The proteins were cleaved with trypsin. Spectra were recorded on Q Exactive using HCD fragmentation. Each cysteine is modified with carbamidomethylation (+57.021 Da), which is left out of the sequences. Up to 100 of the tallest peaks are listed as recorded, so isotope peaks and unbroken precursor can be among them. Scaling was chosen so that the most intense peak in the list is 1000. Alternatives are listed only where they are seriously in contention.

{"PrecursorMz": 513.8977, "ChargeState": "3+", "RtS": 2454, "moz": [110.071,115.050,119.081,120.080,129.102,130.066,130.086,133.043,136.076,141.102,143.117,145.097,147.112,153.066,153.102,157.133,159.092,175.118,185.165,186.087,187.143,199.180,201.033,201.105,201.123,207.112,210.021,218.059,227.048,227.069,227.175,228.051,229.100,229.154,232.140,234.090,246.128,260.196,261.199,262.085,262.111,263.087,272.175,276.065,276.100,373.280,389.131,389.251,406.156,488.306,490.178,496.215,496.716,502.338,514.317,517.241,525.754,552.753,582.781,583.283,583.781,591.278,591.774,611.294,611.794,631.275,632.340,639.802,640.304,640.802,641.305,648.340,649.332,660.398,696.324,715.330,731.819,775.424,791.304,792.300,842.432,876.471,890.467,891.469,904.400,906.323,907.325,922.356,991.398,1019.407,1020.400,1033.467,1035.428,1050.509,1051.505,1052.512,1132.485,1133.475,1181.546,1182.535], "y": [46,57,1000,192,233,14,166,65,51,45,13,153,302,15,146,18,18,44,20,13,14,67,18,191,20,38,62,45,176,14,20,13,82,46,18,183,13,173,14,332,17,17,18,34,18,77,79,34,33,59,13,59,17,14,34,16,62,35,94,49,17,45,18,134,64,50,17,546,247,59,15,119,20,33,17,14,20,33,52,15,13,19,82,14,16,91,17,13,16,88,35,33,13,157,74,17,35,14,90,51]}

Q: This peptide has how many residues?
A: Residue count: 11.

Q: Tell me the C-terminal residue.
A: Lysine (K).

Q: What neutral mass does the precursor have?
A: Evaluating 3 × (m/z − 1.00728) gives 1538.671 Da.

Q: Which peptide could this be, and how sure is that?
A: TCPMCK[GG]CDILK
Reliability: 0.99

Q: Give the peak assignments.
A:
147.112,y1
260.196,y2
373.280,y3
187.143,y3++
488.306,y4
648.340,y5
890.467,y6
1050.509,y7
525.754,y7++
1181.546,y8
591.278,y8++
639.802,y9++
262.085,b2
490.178,b4
129.102,y1-H2O
130.086,y1-NH3
1033.467,y7-NH3
517.241,y7-NH3++
234.090,a2
389.131,internal CPM
906.323,internal PMCK[GG]CD
133.043,immonium C(cam)
261.199,y2 isotope
263.087,b2 isotope
591.774,y8++ isotope
640.304,y9++ isotope
640.802,y9++ 2nd isotope
641.305,y9++ 3rd isotope
891.469,y6 isotope
907.325,internal PMCK[GG]CD isotope
1051.505,y7 isotope
1052.512,y7 2nd isotope

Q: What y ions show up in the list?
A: y1, y2, y3, y4, y5, y6, y7, y8 and y9.

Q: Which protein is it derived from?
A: E3 ubiquitin-protein ligase RNF133 (Rnf133, Q14B02), residues 292 to 302; it is shared, with other genes numbering 2.

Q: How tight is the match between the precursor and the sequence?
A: From the calculated m/z, 513.8977, an error of -0.1 ppm follows.